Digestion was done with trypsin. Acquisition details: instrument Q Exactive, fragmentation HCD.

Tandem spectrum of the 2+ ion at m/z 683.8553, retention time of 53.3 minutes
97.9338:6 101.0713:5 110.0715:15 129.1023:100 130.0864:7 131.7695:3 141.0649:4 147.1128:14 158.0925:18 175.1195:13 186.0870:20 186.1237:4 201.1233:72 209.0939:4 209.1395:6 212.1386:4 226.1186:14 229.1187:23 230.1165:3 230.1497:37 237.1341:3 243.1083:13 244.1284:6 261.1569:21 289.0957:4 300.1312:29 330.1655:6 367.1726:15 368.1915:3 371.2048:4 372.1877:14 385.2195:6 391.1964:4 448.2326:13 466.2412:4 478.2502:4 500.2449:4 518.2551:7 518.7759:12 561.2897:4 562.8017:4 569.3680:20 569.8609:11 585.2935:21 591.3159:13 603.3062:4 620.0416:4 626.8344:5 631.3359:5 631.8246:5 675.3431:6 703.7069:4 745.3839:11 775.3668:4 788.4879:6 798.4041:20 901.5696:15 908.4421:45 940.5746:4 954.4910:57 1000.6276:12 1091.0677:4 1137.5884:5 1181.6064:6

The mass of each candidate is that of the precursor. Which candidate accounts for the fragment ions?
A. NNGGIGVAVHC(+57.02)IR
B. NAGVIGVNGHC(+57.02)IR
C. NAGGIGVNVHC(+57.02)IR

Option C. Looking at matched b and y ions, we get 4 for A, 9 for B and 12 for C.

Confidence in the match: very strong, 99%
Assigned peaks: y8 954.4910 | b4 300.1312 | y4 585.2935 | y6 798.4041 | b2 186.0870 | a2 158.0925 | immonium H 110.0715 | y3 448.2326 | y11²⁺ 591.3159 | b3 243.1083 | y1 175.1195 | y11 1181.6064 | precursor-NH3²⁺ 675.3431 | y12²⁺ 626.8344 | y10²⁺ 562.8017 | y6-NH3²⁺ 391.1964
Looks chimeric with: DITKYNLEQNK/2 at m/z 683.35, with y1 147.1128 | b2 229.1187 | y2 261.1569 | b3 330.1655 | y4 518.2551 | y5 631.3359 | y6 745.3839 | y7 908.4421 | y9 1137.5884